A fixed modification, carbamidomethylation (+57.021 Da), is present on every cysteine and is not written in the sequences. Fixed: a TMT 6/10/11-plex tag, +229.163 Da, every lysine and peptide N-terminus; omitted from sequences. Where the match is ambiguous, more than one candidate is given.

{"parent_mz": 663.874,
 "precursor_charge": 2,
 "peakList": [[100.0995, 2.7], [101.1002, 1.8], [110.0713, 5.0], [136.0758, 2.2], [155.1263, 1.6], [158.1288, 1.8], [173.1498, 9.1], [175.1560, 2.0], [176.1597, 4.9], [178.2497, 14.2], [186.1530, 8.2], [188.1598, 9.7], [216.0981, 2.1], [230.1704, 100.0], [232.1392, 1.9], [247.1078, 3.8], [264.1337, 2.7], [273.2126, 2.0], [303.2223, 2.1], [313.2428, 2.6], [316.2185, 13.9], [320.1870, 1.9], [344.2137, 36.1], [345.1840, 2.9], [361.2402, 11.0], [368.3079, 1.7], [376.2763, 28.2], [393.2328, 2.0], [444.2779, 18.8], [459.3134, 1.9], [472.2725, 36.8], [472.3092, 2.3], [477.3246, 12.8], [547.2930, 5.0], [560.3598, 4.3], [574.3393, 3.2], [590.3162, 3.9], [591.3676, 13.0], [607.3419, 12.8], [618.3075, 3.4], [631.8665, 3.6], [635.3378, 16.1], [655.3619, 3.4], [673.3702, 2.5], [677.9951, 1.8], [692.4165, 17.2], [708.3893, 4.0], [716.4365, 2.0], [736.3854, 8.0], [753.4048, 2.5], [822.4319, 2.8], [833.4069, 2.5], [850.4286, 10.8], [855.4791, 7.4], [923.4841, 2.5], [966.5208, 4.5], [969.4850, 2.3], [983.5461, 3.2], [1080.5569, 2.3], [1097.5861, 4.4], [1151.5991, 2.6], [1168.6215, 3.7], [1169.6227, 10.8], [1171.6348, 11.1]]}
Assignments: 136.0758: imm(Y); 216.0981: int(TN); 230.1704: tag ion; 316.2185: a1; 344.2137: b1; 376.2763: y1; 444.2779: a2; 459.3134: y2-H2O; 472.2725: b2; 477.3246: y2; 574.3393: y3-NH3; 591.3676: y3; 607.3419: a3; 618.3075: b3-NH3; 635.3378: b3; 655.3619: precursor-NH3 2+; 692.4165: y4; 708.3893: a4; 736.3854: b4; 822.4319: a5; 833.4069: b5-NH3; 850.4286: b5; 855.4791: y5; 966.5208: y6-NH3; 983.5461: y6
Top candidate: NQYTNTK
Assignment confidence: near certain
PTMs: only the fixed ones | Molecular formula: C52[13C]8H97N13[15N]2O18 | Calculated mass: 1325.7345 Da | Explained intensity: 69% | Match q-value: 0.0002 | Precursor neutral mass: 1325.733 Da

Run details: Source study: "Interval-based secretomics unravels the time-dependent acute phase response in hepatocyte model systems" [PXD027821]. Sample origin: Homo sapiens. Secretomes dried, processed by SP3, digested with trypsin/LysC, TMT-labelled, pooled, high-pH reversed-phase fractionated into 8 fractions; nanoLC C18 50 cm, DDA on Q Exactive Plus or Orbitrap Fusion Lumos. Digest: trypsin.